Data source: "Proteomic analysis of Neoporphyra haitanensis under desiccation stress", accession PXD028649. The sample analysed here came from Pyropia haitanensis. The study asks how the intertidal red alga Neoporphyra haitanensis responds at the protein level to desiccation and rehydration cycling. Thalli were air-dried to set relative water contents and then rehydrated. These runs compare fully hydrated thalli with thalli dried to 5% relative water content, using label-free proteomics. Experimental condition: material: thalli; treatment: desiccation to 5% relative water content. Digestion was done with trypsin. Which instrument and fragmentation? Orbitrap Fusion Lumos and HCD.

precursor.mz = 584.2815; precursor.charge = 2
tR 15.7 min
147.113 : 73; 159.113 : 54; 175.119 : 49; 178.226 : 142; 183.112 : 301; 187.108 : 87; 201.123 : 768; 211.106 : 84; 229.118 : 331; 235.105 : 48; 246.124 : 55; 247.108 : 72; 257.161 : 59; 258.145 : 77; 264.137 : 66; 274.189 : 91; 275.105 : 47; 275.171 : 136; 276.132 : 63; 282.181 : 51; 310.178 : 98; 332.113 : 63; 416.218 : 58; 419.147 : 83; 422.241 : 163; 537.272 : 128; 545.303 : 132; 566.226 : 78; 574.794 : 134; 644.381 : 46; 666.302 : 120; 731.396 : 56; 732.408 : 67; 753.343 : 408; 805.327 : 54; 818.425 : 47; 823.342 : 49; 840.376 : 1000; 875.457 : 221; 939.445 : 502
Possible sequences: {"EVVSSEDFQK": "almost certain"}
Modifications: none
Molecular formula: C50H78N12O20
Intensity explained: 66%
Source protein: Uncharacterized protein (I4F81_001363, A0ACC3BMM8)
Annotation: 147.113 (y1) | 159.113 (internal VS-CO) | 187.108 (internal VS) | 201.123 (a2) | 211.106 (b2-H2O) | 229.118 (b2) | 257.161 (y2-H2O) | 258.145 (y2-NH3) | 275.171 (y2) | 276.132 (internal FQ) | 310.178 (b3-H2O) | 422.241 (y3) | 537.272 (y4) | 753.343 (y6) | 823.342 (y7-NH3) | 840.376 (y7) | 939.445 (y8)